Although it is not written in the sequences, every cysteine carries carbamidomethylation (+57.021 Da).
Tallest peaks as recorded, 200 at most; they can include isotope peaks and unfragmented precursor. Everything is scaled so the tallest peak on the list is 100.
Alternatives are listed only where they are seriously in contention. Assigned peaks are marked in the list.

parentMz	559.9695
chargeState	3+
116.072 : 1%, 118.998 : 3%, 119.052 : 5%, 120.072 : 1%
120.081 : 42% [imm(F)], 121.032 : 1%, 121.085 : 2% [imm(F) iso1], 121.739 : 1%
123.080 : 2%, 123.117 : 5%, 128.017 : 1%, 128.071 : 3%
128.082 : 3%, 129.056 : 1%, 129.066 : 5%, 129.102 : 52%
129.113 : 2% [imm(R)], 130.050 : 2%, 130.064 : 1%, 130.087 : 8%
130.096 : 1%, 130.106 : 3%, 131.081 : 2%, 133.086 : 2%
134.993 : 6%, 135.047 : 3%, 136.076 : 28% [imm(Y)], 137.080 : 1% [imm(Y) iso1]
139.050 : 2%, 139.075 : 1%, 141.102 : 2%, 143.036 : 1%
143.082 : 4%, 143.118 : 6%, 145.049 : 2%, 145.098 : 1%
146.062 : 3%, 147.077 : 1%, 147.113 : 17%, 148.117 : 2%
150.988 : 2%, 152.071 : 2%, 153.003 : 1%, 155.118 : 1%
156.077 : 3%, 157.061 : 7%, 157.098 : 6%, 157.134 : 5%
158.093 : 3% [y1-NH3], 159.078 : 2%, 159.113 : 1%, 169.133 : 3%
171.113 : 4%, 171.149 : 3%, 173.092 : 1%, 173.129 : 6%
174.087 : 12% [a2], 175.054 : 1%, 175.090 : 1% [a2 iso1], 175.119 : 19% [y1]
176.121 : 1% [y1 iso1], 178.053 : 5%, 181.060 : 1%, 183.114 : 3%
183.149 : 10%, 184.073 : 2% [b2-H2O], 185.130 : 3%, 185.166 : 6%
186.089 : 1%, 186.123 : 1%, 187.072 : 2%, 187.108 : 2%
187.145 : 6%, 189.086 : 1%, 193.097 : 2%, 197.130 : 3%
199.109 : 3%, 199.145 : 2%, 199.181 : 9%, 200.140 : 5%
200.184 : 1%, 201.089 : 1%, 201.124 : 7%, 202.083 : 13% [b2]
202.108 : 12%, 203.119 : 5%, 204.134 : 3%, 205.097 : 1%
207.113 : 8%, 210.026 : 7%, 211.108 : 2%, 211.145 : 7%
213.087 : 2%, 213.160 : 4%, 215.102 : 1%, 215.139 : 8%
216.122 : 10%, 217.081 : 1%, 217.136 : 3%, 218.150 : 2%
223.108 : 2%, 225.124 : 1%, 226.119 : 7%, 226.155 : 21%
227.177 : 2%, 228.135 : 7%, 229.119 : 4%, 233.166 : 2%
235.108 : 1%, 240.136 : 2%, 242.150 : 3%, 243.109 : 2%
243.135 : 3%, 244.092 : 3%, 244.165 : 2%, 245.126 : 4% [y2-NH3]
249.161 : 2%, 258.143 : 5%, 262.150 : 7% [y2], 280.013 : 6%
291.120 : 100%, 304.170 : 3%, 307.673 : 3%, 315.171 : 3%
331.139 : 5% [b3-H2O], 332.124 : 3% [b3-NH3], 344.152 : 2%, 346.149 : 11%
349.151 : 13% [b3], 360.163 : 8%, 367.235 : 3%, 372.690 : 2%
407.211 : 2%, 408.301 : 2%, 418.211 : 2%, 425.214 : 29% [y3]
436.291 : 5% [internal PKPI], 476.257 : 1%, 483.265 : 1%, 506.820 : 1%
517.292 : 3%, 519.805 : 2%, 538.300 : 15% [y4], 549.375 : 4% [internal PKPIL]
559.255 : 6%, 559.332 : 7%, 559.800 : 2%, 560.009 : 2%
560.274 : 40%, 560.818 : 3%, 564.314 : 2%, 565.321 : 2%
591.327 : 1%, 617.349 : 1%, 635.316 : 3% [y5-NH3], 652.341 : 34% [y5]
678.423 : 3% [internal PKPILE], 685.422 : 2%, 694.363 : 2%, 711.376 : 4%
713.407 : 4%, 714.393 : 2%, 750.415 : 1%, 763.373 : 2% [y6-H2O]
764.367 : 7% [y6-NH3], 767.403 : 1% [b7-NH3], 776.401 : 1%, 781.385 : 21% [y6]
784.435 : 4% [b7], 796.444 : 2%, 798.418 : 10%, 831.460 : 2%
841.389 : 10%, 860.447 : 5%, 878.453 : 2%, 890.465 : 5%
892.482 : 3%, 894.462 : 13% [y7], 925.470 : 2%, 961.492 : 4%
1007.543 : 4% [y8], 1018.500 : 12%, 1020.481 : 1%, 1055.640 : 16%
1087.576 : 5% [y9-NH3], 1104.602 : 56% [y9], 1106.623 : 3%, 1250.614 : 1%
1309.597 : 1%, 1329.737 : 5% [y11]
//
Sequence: NSFPKPILENLYSR, probability 0.99
Mods: none
Calculated mass: 1676.8886 Da
Precursor mass error: -1.2 ppm
Explained intensity: 33%
Bond coverage: 11 of 13
Protein's organism: Saccharomyces cerevisiae
Residues the ladder does not order: N1-S2, P4-K5

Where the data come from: The study covers Chlamydomonas reinhardtii and Saccharomyces cerevisiae. The study asks how the ER membrane protein Ema19 affects the fate of mitochondrial precursor proteins that fail to be imported in yeast. Experimental condition: material: cell lysate; medium: full medium with 2% glucose; extract: GFP-Trap co-immunoprecipitation, on-bead tryptic digest. The enzyme used for digestion was trypsin. The instrument was Q Exactive HF. Fragments with a clear isotope pattern were recalculated as singly charged ions.